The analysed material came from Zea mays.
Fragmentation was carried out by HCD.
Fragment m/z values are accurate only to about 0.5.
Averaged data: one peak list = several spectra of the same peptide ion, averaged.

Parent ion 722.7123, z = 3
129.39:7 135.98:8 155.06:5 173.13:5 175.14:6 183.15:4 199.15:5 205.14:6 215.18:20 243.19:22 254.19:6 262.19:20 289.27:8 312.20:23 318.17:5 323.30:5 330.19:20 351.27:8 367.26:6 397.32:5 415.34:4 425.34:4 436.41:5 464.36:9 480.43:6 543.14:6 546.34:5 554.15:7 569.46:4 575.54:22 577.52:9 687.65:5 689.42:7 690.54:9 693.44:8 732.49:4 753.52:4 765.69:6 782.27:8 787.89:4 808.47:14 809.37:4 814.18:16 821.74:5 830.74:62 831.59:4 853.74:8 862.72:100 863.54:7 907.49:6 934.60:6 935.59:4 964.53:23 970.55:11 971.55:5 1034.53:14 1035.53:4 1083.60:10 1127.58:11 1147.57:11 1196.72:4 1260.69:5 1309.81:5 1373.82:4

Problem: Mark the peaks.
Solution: y1 at 175.14, y2 at 262.19, y9 at 1034.53, y10 at 1147.57, y11 at 1260.69, y12 at 1373.82, y12^2+ at 687.65, y15^2+ at 814.18, y16^2+ at 862.72, y16^3+ at 575.54, b2 at 243.19, b3 at 330.19, b3-H2O at 312.20, b4-H2O at 425.34, a2 at 215.18, y9 isotope at 1035.53

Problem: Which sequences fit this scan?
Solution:
#1 LESLPPGVLIIGSHTQM(+15.99)DSR: very high, 99%

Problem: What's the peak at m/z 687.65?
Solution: The peak at m/z 687.65 comes from y12^2+, that is, the last 12 residues (LIIGSHTQMDSR), charge 2+.

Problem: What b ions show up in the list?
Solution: b2 and b3.